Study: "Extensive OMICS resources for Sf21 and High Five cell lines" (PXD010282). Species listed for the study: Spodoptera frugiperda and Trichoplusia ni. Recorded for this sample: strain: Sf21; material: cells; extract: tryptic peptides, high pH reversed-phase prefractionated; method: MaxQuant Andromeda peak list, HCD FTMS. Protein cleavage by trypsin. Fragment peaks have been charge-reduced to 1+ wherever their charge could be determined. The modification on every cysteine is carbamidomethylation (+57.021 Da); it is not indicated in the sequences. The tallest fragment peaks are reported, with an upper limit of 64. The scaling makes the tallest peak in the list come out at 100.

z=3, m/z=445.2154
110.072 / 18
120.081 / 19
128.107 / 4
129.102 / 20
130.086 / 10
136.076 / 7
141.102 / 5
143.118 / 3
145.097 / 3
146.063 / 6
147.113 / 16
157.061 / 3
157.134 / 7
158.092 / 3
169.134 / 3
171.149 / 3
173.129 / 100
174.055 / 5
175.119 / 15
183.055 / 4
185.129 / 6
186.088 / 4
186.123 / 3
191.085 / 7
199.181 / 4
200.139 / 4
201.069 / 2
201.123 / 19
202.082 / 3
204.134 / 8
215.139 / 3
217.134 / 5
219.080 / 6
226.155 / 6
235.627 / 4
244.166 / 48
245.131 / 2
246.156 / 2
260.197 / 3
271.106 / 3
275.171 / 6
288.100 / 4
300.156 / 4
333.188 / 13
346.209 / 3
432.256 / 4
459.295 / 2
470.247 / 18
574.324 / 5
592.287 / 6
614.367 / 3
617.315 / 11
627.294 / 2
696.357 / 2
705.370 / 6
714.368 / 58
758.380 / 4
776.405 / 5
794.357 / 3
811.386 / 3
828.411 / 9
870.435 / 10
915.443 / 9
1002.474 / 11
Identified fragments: 175.119 -> y1 | 246.156 -> y2 | 333.188 -> y3 | 470.247 -> y4 | 235.627 -> y4++ | 617.315 -> y5 | 714.368 -> y6 | 828.411 -> y7 | 915.443 -> y8 | 1002.474 -> y9 | 201.123 -> b2 | 158.092 -> y1-NH3 | 300.156 -> y5-H2O++ | 696.357 -> y6-H2O | 811.386 -> y7-NH3 | 173.129 -> a2 | 191.085 -> int. MS-CO | 201.069 -> int. MS-H2O | 202.082 -> int. SN | 219.080 -> int. MS | 245.131 -> int. LM | 110.072 -> imm. H | 120.081 -> imm. F
Top candidate: SLMSSNPFHSAR
Confidence: 0.99
Not ruled out: nothing close
PTMs: none
Monoisotopic mass: 1332.6245 Da
Mass error: -0.1 ppm
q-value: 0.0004
Neutral mass: 1332.624 Da